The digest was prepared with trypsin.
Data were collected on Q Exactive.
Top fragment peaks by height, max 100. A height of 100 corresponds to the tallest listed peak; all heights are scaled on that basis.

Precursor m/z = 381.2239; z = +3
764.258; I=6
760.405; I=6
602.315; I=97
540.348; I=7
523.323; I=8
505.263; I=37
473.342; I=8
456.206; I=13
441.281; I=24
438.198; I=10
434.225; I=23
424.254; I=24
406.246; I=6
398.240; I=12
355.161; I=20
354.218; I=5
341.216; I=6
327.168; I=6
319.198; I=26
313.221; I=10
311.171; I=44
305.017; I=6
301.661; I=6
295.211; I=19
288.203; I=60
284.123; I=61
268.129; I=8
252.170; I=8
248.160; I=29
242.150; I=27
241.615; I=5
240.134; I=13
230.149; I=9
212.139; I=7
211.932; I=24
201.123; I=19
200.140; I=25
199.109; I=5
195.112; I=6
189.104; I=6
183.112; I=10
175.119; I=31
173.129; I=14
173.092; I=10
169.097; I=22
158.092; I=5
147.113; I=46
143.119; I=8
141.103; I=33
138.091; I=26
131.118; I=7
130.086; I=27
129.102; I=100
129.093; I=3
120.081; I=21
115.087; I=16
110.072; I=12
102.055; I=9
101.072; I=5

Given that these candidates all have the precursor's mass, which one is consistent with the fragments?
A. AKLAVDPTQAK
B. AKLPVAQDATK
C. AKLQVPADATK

Select C (AKLQVPADATK).

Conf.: 0.99
Labelled peaks: y1 at 147.113 | y2 at 248.160 | y3 at 319.198 | y4 at 434.225 | y5 at 505.263 | y6 at 602.315 | y6++ at 301.661 | b2 at 200.140 | b3 at 313.221 | b4 at 441.281 | b5 at 540.348 | y1-H2O at 129.102 | y1-NH3 at 130.086 | y2-H2O at 230.149 | b2-NH3 at 183.112 | b3-H2O at 295.211 | b4-NH3 at 424.254 | b4-H2O++ at 212.139 | b5-NH3 at 523.323 | internal PAD at 284.123 | internal LQV at 341.216 | internal PADA at 355.161 | internal PADAT at 456.206 | immonium Q at 101.072